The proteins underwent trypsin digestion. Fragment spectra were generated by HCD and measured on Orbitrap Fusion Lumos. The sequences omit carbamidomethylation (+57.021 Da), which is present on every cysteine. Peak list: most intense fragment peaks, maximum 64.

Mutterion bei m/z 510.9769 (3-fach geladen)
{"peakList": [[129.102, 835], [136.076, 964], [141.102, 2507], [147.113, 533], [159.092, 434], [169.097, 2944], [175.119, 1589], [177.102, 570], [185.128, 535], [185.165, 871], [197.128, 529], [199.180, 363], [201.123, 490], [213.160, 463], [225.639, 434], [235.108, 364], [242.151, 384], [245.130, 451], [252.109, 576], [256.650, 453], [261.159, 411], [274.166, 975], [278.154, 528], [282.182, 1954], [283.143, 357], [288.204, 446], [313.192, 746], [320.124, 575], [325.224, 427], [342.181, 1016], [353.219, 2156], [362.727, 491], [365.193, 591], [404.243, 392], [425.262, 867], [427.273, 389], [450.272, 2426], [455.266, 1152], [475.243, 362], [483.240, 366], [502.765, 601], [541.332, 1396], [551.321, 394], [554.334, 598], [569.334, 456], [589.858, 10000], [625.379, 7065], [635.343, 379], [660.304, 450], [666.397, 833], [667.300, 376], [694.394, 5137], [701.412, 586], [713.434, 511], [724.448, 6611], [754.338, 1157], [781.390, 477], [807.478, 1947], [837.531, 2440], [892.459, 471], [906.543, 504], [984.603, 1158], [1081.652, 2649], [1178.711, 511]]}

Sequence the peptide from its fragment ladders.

The precursor's neutral mass is 1529.909 Da, given m/z 510.9769 and charge 3+.

From a start of water plus a proton (19.018), the y ions read from the C-terminal end:
y1 175.119: +156.101 = R
y2 288.204: +113.085 = L/I
y3 425.262: +137.058 = H
y5 625.379: +200.117 = a gap (could be L/I + S, or T + V, in either order)
y6 724.448: +99.069 = V
y7 837.531: +113.083 = L/I
y8 984.603: +147.072 = F
y9 1081.652: +97.049 = P
y10 1178.711: +97.059 = P
Last y ion to whole peptide (MH+): 352.21 = a stretch of undetermined residues

b fragments, read from the N-terminus, starting with one proton (1.007):
b2 169.097: +168.090 = a gap (could be A + P, in either order)
b3 282.182: +113.085 = L/I
b4 353.219: +71.037 = A
b5 450.272: +97.053 = P
b7 694.394: +244.122 = a gap (could be F + P, or L/I + M, in either order)
b8 807.478: +113.084 = L/I
b9 906.543: +99.065 = V

The steps fix [168.090 Da]LAPPFLV[200.117 Da]HLR, where a mass stands for residues that they leave open. L is written for L/I.

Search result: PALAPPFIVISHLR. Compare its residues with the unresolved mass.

PA weighs 168.090, for the gap of 168.090.
IS weighs 200.116, for the gap of 200.117.
The whole peptide comes to 1529.908 Da, against 1529.909 measured.

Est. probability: 0.99
Interpreted peaks:
141.10 a2+
169.10 b2+
175.12 y1+
185.13 internal AL
185.17 internal IV-CO
201.12 internal IS
213.16 internal IV
245.13 internal PF
256.65 y4++
261.16 internal FI
282.18 b3+
288.20 y2+
313.19 y5++
325.22 a4+
342.18 internal PPF
353.22 b4+
362.73 y6++
425.26 y3+
450.27 b5+
455.27 internal PPFI
541.33 y9++
554.33 internal PPFIV
589.86 y10++
625.38 y5+
666.40 a7+
694.39 b7+
724.45 y6+
807.48 b8+
837.53 y7+
906.54 b9+
984.60 y8+
1081.65 y9+
1178.71 y10+